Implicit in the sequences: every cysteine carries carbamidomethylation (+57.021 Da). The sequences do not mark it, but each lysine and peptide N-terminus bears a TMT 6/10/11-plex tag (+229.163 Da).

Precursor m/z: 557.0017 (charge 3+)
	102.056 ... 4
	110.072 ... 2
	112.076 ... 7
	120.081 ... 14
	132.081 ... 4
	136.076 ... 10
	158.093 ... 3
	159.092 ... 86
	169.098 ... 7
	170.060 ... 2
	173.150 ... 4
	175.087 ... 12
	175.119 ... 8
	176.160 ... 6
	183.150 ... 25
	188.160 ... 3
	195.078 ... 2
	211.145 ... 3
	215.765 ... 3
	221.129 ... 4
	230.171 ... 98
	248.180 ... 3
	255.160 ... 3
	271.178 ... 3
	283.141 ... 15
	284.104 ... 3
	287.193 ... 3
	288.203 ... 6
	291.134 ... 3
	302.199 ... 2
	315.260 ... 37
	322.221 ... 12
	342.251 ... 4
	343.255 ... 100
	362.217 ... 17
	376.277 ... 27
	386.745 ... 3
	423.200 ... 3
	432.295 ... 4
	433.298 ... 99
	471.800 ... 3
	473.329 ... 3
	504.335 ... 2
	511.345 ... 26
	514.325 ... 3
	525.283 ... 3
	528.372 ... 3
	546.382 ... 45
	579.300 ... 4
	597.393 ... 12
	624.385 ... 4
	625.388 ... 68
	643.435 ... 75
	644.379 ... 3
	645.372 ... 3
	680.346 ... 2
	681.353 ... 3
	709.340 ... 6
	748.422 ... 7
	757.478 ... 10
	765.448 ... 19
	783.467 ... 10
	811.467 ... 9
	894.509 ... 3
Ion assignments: 343.26 [b1], 433.30 [y2], 230.17 [intact tag], 159.09 [Imm-W], 643.44 [y4], 625.39 [b4], 546.38 [y3], 315.26 [a1], 376.28 [y1], 511.35 [b3], 183.15 [PL-28 internal], 283.14 [PAN internal], 322.22 [y4^2+], 597.39 [a4], 757.48 [y5], 811.47 [b5], 169.10 [PA internal], 528.37 [y3-18], 894.51 [b6-18], 211.15 [PL internal]
Top hit: IPANWTNPLGK
Est. probability: 99%
Alternatives: none close
PTMs: only the fixed ones | Elemental formula: C72[13C]8H127N17[15N]2O19 | Bond coverage: 9 of 10 | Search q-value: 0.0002 | Neutral mass: 1667.983 Da

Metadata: Origin (species): Mus musculus. Sample details: material: skeletal muscle. Digestion was done with trypsin. Run on Q Exactive HF.